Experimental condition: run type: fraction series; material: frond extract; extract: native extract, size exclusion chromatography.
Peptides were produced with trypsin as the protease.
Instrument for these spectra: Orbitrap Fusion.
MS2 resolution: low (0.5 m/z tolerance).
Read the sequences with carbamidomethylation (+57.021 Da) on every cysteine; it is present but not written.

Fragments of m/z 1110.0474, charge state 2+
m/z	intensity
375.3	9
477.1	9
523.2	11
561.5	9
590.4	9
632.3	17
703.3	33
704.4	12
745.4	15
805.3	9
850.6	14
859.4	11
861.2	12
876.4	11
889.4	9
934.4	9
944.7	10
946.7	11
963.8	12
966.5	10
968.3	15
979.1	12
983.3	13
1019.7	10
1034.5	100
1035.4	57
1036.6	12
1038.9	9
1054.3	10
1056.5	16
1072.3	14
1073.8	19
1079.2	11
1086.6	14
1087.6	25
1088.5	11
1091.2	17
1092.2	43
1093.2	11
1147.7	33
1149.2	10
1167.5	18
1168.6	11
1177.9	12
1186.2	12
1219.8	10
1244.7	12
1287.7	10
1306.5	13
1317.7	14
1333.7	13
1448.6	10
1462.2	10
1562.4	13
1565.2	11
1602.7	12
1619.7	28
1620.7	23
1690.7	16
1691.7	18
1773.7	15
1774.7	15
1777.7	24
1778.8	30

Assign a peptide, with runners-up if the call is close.
AVASISAGNDDAIGTMIADAIDK - 99%

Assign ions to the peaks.
1034.5 (y10), 1035.4 (y10 isotope), 1147.7 (y11), 1778.8 (y18 isotope), 1619.7 (y16), 1777.7 (y18), 1620.7 (y16 isotope), 1167.5 (b13-H2O), 1691.7 (y17 isotope), 632.3 (y6), 1690.7 (y17), 1773.7 (b19), 1774.7 (b19 isotope), 745.4 (y7), 1072.3 (b12), 1562.4 (y15), 1333.7 (y13), 983.3 (b11-H2O), 1602.7 (y16-NH3), 859.4 (y8-NH3), 876.4 (y8), 1168.6 (b13-H2O isotope), 1448.6 (y14), 1054.3 (b12-H2O), 889.4 (y18(2+)), 561.5 (y5), 375.3 (y3)

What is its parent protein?
RuBisCO large subunit-binding protein subunit alpha (KP509_10G077900, A0A8T2U0W5), residues 205 to 227.

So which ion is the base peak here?
The ion at m/z 1034.5 is y10, corresponding to the last 10 residues (GTMIADAIDK), charge 1+.

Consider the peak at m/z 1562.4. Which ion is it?
At m/z 1562.4: y15, corresponding to the last 15 residues (NDDAIGTMIADAIDK), charge 1+.